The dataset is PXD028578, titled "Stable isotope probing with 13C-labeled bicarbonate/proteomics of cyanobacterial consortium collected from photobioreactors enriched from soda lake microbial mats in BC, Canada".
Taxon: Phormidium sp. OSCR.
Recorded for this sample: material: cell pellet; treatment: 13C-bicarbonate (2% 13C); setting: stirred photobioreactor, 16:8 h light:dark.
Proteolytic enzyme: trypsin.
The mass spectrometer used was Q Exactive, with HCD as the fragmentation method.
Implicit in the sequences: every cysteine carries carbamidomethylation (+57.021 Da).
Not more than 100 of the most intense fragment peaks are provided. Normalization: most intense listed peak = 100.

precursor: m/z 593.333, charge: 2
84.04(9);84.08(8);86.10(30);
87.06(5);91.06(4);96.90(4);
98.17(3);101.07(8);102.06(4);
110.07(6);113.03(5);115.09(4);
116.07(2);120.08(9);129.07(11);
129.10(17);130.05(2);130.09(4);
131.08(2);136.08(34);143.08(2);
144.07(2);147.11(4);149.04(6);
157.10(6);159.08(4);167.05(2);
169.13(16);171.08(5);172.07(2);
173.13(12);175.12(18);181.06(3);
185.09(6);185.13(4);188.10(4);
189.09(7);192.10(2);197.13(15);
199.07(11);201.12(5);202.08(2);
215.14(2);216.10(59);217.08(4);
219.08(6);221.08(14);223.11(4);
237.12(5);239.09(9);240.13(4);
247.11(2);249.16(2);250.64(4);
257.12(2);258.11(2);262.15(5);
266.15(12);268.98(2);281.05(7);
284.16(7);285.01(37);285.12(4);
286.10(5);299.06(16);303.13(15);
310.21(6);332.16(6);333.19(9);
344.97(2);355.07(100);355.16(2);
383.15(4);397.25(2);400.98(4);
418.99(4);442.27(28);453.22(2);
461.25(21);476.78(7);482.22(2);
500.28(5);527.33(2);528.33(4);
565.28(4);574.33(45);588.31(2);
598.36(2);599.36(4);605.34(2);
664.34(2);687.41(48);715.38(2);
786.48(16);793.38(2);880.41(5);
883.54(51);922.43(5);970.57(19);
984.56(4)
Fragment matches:
  175.12 y(1)
  262.15 y(2)
  333.19 y(3)
  461.25 y(4)
  574.33 y(5)
  687.41 y(6)
  786.48 y(7)
  883.54 y(8)
  442.27 y(8) 2+
  970.57 y(9)
  216.10 b(2)
  303.13 b(3)
  476.78 y(9)-H2O 2+
  199.07 b(2)-NH3
  285.12 b(3)-H2O
  286.10 b(3)-NH3
  383.15 b(4)-NH3
  482.22 b(5)-NH3
  188.10 a(2)
  131.08 int(AS-CO)
  157.10 int(SP-CO)
  159.08 int(AS)
  169.13 int(PV-CO)
  185.09 int(SP)
  197.13 int(PV)
  202.08 int(NS)
  266.15 int(SPV-H2O)
  284.16 int(SPV)
  310.21 int(PVI)
  397.25 int(SPVI)
  84.04 imm(Q-NH3)
  86.10 imm(L/I)
  87.06 imm(N)
  101.07 imm(Q)
Candidate: TNSPVILQASR, 99%
Chemical formula: C50H88N16O17; Calculated monoisotopic mass: 1184.6513 Da; Explained intensity: 52%; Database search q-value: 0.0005; Precursor neutral mass: 1184.651 Da; Order taken from the database: T1-N2